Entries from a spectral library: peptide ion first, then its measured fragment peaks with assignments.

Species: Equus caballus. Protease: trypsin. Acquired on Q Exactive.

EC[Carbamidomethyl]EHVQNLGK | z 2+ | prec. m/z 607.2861
102.055=26 [a1+]
110.072=69 [imm H]
129.066=35
129.102=87 [y1-H2O+]
130.086=42 [y1-NH3+]
147.076=20
147.113=57 [y1+]
186.123=21 [y2-H2O+]
204.134=100 [y2+]
225.043=19
239.095=23
244.075=22
272.070=21 [b2-H2O+]
290.080=23 [b2+]
317.218=31 [y3+]
398.227=22 [y7++]
431.261=21 [y4+]
538.171=51 [b4-H2O+]
556.182=22 [b4+]
559.318=22 [y5+]
598.278=23 [parent-H2O++]
637.239=20 [b5-H2O+]
658.387=18 [y6+]
879.342=20 [b7-H2O+]
Assignment confidence: firm, 99%

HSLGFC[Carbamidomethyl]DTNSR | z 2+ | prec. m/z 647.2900
110.072=100 [imm H]
112.087=2 [imm R-NH3]
120.081=4 [imm F]
129.102=11
130.065=2
130.087=5
133.043=2 [imm C(cam)]
136.076=12
138.066=2
147.113=9
152.082=5
156.076=3
159.092=10
167.093=2
170.060=2
173.056=2
173.128=4
175.119=5 [y1+]
179.093=4
180.077=4
195.088=2
197.103=8 [a2+]
207.088=4 [b2-H2O+]
225.098=27 [b2+]
230.077=1
234.145=2
253.094=3
258.145=2 [int. SLG]
262.151=1 [y2+]
276.065=1 [int. C[Carbamidomethyl]D]
287.099=2
290.161=10
298.097=2
302.096=2
302.161=3
310.176=5
319.123=2
338.183=1 [b3+]
371.205=2
424.220=2
474.215=4
477.242=14 [y4+]
580.310=3
592.269=2 [y5+]
638.288=4
638.785=4
695.338=2
734.348=2
752.297=4 [y6+]
810.365=3
899.370=2 [y7+]
947.427=2
956.388=13 [y8+]
1069.472=14 [y9+]
1139.491=2
1156.505=18 [y10+]
1166.484=4
Assignment confidence: good, 90%